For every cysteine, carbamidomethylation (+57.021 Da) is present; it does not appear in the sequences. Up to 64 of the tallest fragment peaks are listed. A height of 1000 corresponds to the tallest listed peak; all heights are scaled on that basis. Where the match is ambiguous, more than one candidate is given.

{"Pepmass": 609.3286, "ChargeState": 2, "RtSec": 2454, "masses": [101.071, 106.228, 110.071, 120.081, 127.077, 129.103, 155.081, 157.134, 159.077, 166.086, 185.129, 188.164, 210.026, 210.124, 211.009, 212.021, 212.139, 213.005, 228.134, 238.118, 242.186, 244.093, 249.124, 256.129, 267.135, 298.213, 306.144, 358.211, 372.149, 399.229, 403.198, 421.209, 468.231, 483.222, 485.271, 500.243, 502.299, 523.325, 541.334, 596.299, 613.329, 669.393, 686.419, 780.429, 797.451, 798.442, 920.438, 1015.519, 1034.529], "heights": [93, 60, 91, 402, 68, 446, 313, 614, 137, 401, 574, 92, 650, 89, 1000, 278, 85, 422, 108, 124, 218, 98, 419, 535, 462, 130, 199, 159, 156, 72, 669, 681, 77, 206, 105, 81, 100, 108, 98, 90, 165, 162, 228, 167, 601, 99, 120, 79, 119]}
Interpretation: ALLKDQQPGTF
Estimated confidence: almost certain
PTMs: none; Precursor mass error: -2.1 ppm; Share of listed intensity explained: 62%; Bonds covered: 7 of 10; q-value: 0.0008; Source protein: Signal transducer and activator of transcription 1-alpha/beta (STAT1, P42224); Species: Homo sapiens; Measured neutral mass: 1216.643 Da; Specificity: one end was not made by the enzyme; Residues whose order the peaks leave open: A1-L2, K4-D5, P8-G9
Peak assignments:
101.071 imm(Q)
120.081 imm(F)
155.081 internal-PG
157.134 a2
159.077 internal-GT
166.086 y1
185.129 b2
238.118 internal-PGT-H2O
242.186 internal-LK
244.093 internal-DQ
249.124 y2-H2O
256.129 internal-PGT
267.135 y2
298.213 b3
306.144 y3-H2O
372.149 internal-DQQ
399.229 b7^2+
403.198 y4-H2O
421.209 y4
485.271 internal-LKDQ
500.243 internal-KDQQ
523.325 b5-H2O
541.334 b5
669.393 b6
780.429 b7-NH3
797.451 b7
1015.519 y9-H2O

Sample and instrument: Digestion: trypsin. Which instrument and fragmentation? Q Exactive and HCD.